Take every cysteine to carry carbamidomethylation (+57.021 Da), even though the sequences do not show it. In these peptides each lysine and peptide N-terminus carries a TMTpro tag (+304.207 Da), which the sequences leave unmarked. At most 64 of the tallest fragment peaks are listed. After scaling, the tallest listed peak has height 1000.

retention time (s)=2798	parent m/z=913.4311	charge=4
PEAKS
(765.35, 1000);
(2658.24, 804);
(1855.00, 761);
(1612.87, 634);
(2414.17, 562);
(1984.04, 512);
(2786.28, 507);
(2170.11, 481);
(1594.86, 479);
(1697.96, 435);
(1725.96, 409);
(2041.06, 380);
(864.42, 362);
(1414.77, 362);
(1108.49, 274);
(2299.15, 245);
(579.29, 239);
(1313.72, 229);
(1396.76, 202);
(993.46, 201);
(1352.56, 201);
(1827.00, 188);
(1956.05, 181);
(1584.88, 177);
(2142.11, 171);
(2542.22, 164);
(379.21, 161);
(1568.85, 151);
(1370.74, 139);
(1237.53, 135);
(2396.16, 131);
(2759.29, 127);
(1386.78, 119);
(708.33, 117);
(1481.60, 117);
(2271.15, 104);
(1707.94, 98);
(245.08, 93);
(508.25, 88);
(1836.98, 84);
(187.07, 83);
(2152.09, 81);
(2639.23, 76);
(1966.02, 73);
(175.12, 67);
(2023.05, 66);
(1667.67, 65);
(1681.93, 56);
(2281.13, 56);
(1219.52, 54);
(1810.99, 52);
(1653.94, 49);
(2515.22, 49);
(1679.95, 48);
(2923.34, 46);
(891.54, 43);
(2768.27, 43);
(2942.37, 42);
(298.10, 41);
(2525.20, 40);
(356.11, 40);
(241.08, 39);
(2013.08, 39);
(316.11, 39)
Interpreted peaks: 175.12 -> y1 +R | 379.21 -> y3 +GF | 508.25 -> y4 +E | 579.29 -> y5 +A | 708.33 -> y6 +E | 765.35 -> y7 +G | 864.42 -> y8 +V | 993.46 -> y9 +E | 1108.49 -> y10 +D | 1237.53 -> y11 +E | 1352.56 -> y12 +D | 1481.60 -> y13 +E | 1667.67 -> y15 +GE | 1313.72 -> b10 | 1414.77 -> b11 +T | 1612.87 -> b13 +PT | 1725.96 -> b14 +I | 1855.00 -> b15 +E | 1984.04 -> b16 +E | 2041.06 -> b17 +G | 2170.11 -> b18 +E | 2299.15 -> b19 +E | 2414.17 -> b20 +D | 2658.24 -> b22 +ED | 1219.52 -> y11-H2O | 1396.76 -> b11-H2O | 1594.86 -> b13-H2O | 1707.94 -> b14-H2O | 1836.98 -> b15-H2O | 1966.02 -> b16-H2O | 2023.05 -> b17-H2O | 2152.09 -> b18-H2O | 2281.13 -> b19-H2O | 2396.16 -> b20-H2O | 2525.20 -> b21-H2O | 1386.78 -> a11 | 1584.88 -> a13 | 1697.96 -> a14 | 1827.00 -> a15 | 1956.05 -> a16 | 2013.08 -> a17 | 2142.11 -> a18 | 2271.15 -> a19 | 187.07 -> int. GE | 245.08 -> int. ED | 298.10 -> int. EEG-H2O | 316.11 -> int. EEG
Call: RRPGASPTGETPTIEEGEEDEDEVGEAEGFR
Probability: 0.99
Close rivals: -
Modified residues: only the fixed ones | Theoretical neutral mass: 3649.6941 Da | Explained intensity: 87% | Bond coverage: 19 of 30 | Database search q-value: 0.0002 | Precursor neutral mass: 3649.695 Da | Order not fixed by the main ion series: R1-E10, P12-T13, G29-F30

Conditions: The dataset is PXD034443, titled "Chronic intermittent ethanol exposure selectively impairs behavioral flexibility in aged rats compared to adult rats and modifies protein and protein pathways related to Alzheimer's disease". The sample was sourced from Rattus norvegicus. Experimental condition: material: hippocampus; time: young adult (8 weeks old at start); tmt mix: ethanol gavage and water gavage rats; fraction: 22. The protease here was trypsin. The experiment used Q Exactive HF as its mass spectrometer.